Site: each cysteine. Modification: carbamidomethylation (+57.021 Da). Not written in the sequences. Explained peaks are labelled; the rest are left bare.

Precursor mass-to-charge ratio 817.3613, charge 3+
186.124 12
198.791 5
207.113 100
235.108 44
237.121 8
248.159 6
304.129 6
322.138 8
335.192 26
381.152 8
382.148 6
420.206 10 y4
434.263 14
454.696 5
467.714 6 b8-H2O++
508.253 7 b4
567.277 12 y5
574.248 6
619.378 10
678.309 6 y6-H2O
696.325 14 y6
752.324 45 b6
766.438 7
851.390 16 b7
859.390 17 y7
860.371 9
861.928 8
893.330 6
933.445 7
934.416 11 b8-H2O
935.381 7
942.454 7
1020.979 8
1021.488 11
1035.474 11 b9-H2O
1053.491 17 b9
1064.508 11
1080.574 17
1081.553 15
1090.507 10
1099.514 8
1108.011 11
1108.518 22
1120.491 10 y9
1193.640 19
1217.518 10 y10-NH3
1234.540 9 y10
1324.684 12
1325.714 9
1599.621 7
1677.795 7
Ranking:
1. RTSYEDVTTYNNFYEFGTDK, 0.99
PTMs: none; Explained intensity: 29%; Source protein: Protein-methionine-sulfoxide reductase catalytic subunit MsrP (yedY, Q1LI76); Protein positions: 78-97; Taxon: Cupriavidus metallidurans; Residues whose order the peaks leave open: R1-Y4, E5-D6, N12-F13, G17-K20

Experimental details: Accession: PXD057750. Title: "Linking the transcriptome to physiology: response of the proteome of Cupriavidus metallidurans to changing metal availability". The sample material stems from Cupriavidus metallidurans CH34. Conditions of this sample: medium: Tris-buffered mineral salt medium with sodium gluconate. Peptides were generated by digestion with trypsin. MS instrument: Orbitrap Exploris 480 | fragmentation: HCD.